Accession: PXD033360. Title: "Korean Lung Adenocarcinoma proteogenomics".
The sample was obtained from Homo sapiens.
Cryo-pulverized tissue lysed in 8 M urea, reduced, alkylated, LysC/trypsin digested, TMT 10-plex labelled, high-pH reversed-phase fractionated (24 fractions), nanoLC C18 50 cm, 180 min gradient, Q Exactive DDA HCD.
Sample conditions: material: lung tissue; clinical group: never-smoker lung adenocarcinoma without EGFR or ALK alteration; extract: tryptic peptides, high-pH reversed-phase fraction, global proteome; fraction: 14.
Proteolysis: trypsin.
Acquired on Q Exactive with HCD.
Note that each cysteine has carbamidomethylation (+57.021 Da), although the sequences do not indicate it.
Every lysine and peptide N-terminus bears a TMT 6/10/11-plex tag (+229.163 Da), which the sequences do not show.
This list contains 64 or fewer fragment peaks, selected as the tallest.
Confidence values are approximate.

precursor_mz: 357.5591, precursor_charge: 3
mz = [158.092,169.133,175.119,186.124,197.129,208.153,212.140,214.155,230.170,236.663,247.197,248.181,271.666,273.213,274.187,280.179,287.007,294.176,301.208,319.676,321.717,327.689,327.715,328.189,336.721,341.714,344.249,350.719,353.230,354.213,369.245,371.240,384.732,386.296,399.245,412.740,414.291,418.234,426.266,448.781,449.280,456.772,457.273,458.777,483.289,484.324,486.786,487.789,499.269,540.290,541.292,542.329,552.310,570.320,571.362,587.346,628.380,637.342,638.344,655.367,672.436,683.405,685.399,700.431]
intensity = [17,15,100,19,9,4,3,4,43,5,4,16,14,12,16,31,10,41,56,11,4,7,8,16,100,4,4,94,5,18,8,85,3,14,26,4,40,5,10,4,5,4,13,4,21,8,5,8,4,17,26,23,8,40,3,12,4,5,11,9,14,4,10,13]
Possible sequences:
1) RGGSLPVR	firm
Theoretical neutral mass: 1069.6559 Da
Error: -0.4 ppm
Intensity explained: 55%
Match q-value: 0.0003
Precursor neutral mass: 1069.655 Da
Residues the ladder does not order: none
Annotated peaks:
* 175.12 = y1
* 274.19 = y2
* 371.24 = y3
* 186.12 = y3++
* 484.32 = y4
* 571.36 = y5
* 628.38 = y6
* 685.40 = y7
* 587.35 = b4
* 294.18 = b4++
* 700.43 = b5
* 350.72 = b5++
* 399.25 = b6++
* 448.78 = b7++
* 158.09 = y1-NH3
* 353.23 = y3-H2O
* 354.21 = y3-NH3
* 426.27 = b2-NH3
* 483.29 = b3-NH3
* 570.32 = b4-NH3
* 683.41 = b5-NH3
* 341.71 = b5-H2O++
* 672.44 = a5
* 169.13 = internal PV-CO
* 197.13 = internal PV
* 230.17 = intact tag
* 449.28 = b7++ M+1